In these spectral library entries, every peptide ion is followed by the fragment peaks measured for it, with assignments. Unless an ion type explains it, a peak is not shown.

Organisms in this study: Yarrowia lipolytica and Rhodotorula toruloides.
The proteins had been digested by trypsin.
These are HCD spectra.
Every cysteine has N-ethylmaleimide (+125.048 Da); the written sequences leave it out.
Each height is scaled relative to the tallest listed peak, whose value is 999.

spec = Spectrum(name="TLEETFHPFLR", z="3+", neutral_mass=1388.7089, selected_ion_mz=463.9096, mz=[110.070, 120.080, 175.118, 187.143, 197.128, 213.086, 215.138, 231.096, 241.081, 243.133, 245.127, 257.138, 259.091, 266.664, 285.133, 288.202, 335.194, 342.129, 360.139, 386.181, 408.728, 435.271, 450.246, 459.252, 514.769, 515.293, 523.774, 532.323, 579.289, 588.294, 644.836, 652.359, 669.381, 816.449, 917.495, 1046.539], abundance=[116, 41, 64, 999, 18, 24, 171, 49, 28, 31, 10, 17, 46, 30, 31, 18, 140, 53, 41, 31, 48, 33, 16, 128, 115, 20, 152, 801, 493, 692, 128, 10, 261, 117, 118, 36], ion=["immonium H", "immonium F", "y1+", "a2+", "b2-H2O+", "int ET-H2O", "b2+", "int ET", "int EE-H2O", "int LE", "int PF", "int FH-CO", "int EE", "y4++", "int FH", "y2+", "y5++", "int EET-H2O", "int EET", "int TFH", "y6++", "y3+", "y7-H2O++", "y7++", "y8-H2O++", "y4-NH3+", "y8++", "y4+", "y9-H2O++", "y9++", "y10++", "y5-NH3+", "y5+", "y6+", "y7+", "y8+"])
Posterior probability: 0.99